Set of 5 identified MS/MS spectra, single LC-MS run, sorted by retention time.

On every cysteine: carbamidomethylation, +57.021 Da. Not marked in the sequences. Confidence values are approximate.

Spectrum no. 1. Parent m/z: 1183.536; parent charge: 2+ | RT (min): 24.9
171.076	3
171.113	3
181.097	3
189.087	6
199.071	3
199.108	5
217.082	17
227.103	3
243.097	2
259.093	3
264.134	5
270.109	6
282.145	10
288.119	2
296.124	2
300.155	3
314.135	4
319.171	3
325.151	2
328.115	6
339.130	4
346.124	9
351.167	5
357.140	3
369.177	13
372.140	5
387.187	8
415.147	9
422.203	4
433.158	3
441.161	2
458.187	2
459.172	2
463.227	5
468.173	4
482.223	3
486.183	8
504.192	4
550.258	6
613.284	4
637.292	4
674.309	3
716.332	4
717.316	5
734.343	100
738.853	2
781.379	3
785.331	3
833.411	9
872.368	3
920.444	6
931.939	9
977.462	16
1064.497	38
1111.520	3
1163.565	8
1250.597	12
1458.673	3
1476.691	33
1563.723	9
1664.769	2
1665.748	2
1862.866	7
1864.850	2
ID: SEESAPTTSPESVSGSVPSSGSSGR (prob. 0.99)
Elemental formula: C93H152N28O44
Fragment ions: y3 +SGR (319.171); y5 +GS (463.227); y6 +S (550.258); y7 +S (637.292); y8 +P (734.343); y9 +V (833.411); y10 +S (920.444); y11 +G (977.462); y12 +S (1064.497); y13 +V (1163.565); y14 +S (1250.597); y16 +PE (1476.691); y16^2 (738.853); y17 +S (1563.723); y18 +T (1664.769); y20 +PT (1862.866); y20^2 (931.939); b2 +SE (217.082); b3 +E (346.124); b4 +S (433.158); b5 +A (504.192); y8-18 (716.332); y8-17 (717.316); y16-18 (1458.673); b2-18 (199.071); b3-18 (328.115); b4-18 (415.147); b5-18 (486.183); b8-18 (785.331); b9-18 (872.368); a2 (189.087); int PT-28 (171.113); int PT-18 (181.097); int PT (199.108); int PE (227.103); int EE (259.093); int ESA-18 (270.109); int PTT-18 (282.145); int ESA (288.119); int SPE-18 (296.124); int PTT (300.155); int SPE (314.135); int PTTS (387.187); int PTTSPE (613.284)

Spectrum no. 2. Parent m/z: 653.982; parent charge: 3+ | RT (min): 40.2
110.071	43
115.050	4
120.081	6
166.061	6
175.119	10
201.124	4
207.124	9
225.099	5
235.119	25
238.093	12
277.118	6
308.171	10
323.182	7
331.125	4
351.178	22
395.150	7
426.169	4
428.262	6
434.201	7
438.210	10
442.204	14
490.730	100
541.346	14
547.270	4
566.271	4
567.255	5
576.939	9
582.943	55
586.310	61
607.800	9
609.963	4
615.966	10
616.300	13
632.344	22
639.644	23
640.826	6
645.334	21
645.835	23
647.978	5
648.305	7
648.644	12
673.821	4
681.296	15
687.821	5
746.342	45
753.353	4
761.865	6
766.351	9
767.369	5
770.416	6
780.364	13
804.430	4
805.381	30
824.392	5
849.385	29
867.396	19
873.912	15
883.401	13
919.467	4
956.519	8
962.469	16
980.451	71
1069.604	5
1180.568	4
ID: (+43.01)-AVHSQDVSIPHCPAGWR (prob. 0.99)
Elemental formula: C84H126N28O25S
Fragment ions: y1 +R (175.119); y5 (586.310); y6 +C (746.342); y7 +H (883.401); y7^2 (442.204); y8 +P (980.451); y8^2 (490.730); y9^2 +I (547.270); y10 +S (1180.568); y13^2 +QDV (761.865); y14^2 +S (805.381); y15^2 +H (873.912); y15^3 (582.943); y16^3 +V (615.966); b1 +(+43.01)-A (115.050); b3 +VH (351.178); b4 +S (438.210); b5 +Q (566.271); b6 +D (681.296); b7 +V (780.364); b8 +S (867.396); b8^2 (434.201); b11^2 +IPH (607.800); b12^2 +C (687.821); y13-17^2 (753.353); b8-18 (849.385); b9-18 (962.469); a3 (323.182); parent-18^3 (647.978); parent-17^3 (648.305); int SI (201.124); int PH-28 (207.124); int HS (225.099); int PH (235.119); int SQD (331.125); int PHC (395.150); immonium H (110.071); y16^3 isotope (616.300); parent-17^3 isotope (648.644)

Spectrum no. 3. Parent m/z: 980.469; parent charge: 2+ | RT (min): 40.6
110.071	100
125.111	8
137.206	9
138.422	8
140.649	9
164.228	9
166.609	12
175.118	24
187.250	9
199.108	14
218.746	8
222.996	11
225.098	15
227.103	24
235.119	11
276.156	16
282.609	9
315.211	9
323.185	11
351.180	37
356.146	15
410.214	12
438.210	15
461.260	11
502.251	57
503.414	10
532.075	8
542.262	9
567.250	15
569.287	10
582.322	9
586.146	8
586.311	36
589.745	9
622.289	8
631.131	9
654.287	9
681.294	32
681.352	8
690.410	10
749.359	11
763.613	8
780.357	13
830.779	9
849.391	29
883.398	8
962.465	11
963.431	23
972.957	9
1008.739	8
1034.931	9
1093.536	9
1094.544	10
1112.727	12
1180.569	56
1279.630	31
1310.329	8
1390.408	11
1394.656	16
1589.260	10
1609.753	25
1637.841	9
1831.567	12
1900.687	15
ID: (+43.01)-AVHSQDVSIPHCPAGWR (prob. 0.99)
Elemental formula: C84H126N28O25S
Fragment ions: y1 +R (175.118); y5 (586.311); y7 +HC (883.398); y9 +IP (1093.536); y10 +S (1180.569); y11 +V (1279.630); y12 +D (1394.656); y14 +SQ (1609.753); b3 +(+43.01)-AVH (351.180); b4 +S (438.210); b6 +QD (681.294); b7 +V (780.357); y5-17 (569.287); y8-17 (963.431); b8-18 (849.391); b9-18 (962.465); a3 (323.185); a4 (410.214); int HS (225.098); int PH (235.119); immonium H (110.071); y9 isotope (1094.544)

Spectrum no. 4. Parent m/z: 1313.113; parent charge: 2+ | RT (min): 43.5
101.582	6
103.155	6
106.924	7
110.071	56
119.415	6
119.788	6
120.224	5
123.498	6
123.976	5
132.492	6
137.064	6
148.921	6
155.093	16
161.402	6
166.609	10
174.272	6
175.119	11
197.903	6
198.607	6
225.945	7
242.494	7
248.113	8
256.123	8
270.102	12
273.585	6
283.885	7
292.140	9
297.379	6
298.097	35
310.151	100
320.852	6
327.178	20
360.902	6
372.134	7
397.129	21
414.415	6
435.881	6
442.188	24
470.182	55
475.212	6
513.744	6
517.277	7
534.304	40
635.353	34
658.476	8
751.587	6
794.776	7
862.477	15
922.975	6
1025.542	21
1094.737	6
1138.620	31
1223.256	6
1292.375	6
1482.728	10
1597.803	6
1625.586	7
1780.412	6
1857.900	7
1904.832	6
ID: TAHCPNSYVNNNDIYQVTPVYR (prob. 0.90)
Elemental formula: C114H169N33O37S
Fragment ions: y1 +R (175.119); y4 +PVY (534.304); y5 +T (635.353); y7 +QV (862.477); y8 +Y (1025.542); y9 +I (1138.620); y15 (1857.900); b3 +TAH (310.151); b4 +C (470.182); y4-17 (517.277); b3-18 (292.140); a4 (442.188); int HC-28 (270.102); int HC (298.097); int CPN (372.134); immonium H (110.071)

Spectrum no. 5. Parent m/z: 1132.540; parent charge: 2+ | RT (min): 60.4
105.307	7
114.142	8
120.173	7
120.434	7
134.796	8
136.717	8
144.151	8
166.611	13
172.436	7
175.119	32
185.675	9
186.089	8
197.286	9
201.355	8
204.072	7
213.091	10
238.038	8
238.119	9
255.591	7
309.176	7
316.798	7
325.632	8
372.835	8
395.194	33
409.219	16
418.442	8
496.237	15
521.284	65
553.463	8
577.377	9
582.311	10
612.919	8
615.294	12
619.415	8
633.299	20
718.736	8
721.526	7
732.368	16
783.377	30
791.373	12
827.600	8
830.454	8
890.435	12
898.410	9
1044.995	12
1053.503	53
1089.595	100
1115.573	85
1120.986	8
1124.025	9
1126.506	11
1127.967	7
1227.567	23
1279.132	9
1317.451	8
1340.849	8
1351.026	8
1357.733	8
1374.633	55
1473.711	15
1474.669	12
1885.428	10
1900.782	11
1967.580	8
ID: ASPPAETHVFTVEDFDAFQR (prob. 0.90)
Elemental formula: C102H146N26O33
Fragment ions: y1 +R (175.119); y4 +AFQ (521.284); y6 +FD (783.377); y7 +D (898.410); y9 +VE (1126.506); y10 +T (1227.567); y11 +F (1374.633); y12 +V (1473.711); y18^2 (1053.503); b8 (791.373); b9 +V (890.435); y18-17^2 (1044.995); b3-18 (238.119); parent-17^2 (1124.025); int PPAE (395.194); int PPAET (496.237); int PPAETH (633.299)

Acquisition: Organism: Homo sapiens. Sample details: clinical group: histologically normal; time: adult; material: kidney; extract: basic reversed-phase peptide fractionation; method: basic reversed-phase fractionation, LTQ Orbitrap Velos; fraction: 10. How were the ions fragmented? By HCD.